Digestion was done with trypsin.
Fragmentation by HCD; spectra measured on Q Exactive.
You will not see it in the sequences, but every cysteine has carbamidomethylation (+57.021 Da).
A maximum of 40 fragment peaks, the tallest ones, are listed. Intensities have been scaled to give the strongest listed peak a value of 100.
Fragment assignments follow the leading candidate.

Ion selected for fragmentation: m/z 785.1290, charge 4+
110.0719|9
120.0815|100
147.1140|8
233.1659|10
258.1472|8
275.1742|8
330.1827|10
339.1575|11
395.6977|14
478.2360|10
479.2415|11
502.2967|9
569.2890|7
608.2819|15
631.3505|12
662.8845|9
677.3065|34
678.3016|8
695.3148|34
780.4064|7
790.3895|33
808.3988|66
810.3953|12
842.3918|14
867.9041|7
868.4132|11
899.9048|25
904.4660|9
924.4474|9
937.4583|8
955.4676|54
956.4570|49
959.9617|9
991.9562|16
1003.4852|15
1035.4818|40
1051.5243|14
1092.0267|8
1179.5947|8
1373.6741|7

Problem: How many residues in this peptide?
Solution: 26 amino acid residues.

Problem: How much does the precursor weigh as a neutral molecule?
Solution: Evaluating 4 × (m/z − 1.00728) gives 3136.487 Da.

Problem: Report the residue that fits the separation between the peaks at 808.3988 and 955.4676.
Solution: With a residue mass of 147.0684, phenylalanine (F) matches the gap of 147.0688.

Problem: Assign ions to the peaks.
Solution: 147.1140 y1 +K; 275.1742 y2 +Q; 502.2967 y4 +NL; 631.3505 y5 +E; 904.4660 y7 +CI; 1051.5243 y8 +F; 1179.5947 y9 +Q; 1373.6741 y11 +GH; 842.3918 y13^2 +M(ox)Y; 899.9048 y14^2 +D; 956.4570 y15^2 +I; 991.9562 y16^2 +A; 1035.4818 y17^2 +S; 1092.0267 y18^2 +L; 479.2415 b4; 608.2819 b5 +E; 695.3148 b6 +S; 808.3988 b7 +I; 955.4676 b8 +F; 478.2360 b8^2; 258.1472 y2-NH3; 810.3953 y13-CH4SO^2; 867.9041 y14-CH4SO^2; 924.4474 y15-CH4SO^2; 959.9617 y16-CH4SO^2; 1003.4852 y17-CH4SO^2; 677.3065 b6-H2O; 678.3016 b6-NH3; 339.1575 b6-H2O^2; 790.3895 b7-H2O; 395.6977 b7-H2O^2; 937.4583 b8-H2O; 569.2890 b10-H2O^2; 780.4064 a7; 110.0719 imm. H; 120.0815 imm. F; 868.4132 y14-CH4SO^2 iso1

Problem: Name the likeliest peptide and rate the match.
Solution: HNQVESIFLSAIDM(ox)YGHQFCIENLQK
Confidence in the match: near certain, 99%

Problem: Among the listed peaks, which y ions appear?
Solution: y1, y2, y4, y5, y7, y8, y9, y11, y13, y14, y15, y16, y17 and y18.

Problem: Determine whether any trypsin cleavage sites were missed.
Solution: None present.

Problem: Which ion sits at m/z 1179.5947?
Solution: That peak, m/z 1179.5947, is y9: the last 9 residues (QFCIENLQK), charge 1+.

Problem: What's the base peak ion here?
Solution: The signal at m/z 120.0815 is annotated imm. F: the immonium ion of phenylalanine.